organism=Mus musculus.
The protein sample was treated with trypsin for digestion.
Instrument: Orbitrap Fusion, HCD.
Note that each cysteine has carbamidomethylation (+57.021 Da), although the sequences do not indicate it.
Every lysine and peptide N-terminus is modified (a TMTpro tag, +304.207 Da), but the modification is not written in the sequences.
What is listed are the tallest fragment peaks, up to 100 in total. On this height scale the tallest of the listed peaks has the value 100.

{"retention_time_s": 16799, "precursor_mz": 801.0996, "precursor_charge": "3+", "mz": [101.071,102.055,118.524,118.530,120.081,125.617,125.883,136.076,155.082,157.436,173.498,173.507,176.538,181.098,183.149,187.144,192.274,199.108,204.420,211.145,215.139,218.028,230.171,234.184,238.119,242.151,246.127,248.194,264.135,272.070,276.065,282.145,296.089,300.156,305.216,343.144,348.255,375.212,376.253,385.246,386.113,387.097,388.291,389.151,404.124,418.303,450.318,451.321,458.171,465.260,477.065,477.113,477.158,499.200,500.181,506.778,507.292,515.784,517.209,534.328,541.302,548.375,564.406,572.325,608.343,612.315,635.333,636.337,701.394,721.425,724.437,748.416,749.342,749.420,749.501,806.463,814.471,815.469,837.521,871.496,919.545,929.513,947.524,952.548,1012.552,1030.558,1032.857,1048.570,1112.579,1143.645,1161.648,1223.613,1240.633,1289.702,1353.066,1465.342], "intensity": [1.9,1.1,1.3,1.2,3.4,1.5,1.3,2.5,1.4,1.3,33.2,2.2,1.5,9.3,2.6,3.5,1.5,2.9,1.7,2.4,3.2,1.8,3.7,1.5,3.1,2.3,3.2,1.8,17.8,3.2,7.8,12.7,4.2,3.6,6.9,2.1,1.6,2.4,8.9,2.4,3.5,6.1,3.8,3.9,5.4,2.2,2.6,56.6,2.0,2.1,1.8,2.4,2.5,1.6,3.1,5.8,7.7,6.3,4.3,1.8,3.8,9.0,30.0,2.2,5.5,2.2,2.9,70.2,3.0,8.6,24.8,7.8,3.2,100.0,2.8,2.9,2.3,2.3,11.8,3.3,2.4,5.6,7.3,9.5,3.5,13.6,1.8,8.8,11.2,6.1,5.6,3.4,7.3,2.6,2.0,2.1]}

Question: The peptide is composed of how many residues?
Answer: It contains 15 residues.

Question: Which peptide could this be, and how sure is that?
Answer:
- AMEIPTTIQCDLCLK: near certain, 99%

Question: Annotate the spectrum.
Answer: 101.07 imm(Q); 102.06 imm(E); 181.10 internal PT-H2O; 183.15 internal IP-CO; 187.14 internal TI-CO; 199.11 internal PT; 211.15 internal IP; 215.14 internal TI; 242.15 internal IQ; 276.07 internal CD; 282.15 internal PTT-H2O; 300.16 internal PTT; 305.22 intact tag; 348.26 a1; 376.25 b1; 389.15 internal CDL; 404.12 internal QCD; 451.32 y1; 507.29 b2; 517.21 internal IQCD; 541.30 internal PTTIQ; 564.41 y2; 608.34 a3; 612.32 y7-NH3^2; 636.34 b3; 721.43 a4; 724.44 y3; 749.42 b4; 837.52 y4; 929.51 b6-H2O; 947.52 b6; 952.55 y5; 1030.56 b7-H2O; 1048.57 b7; 1112.58 y6; 1143.65 b8-H2O; 1161.65 b8; 1223.61 y7-NH3; 1240.63 y7; 1289.70 b9

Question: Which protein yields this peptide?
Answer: ATPase MORC2A (Morc2a, Q69ZX6), residues 490 to 504.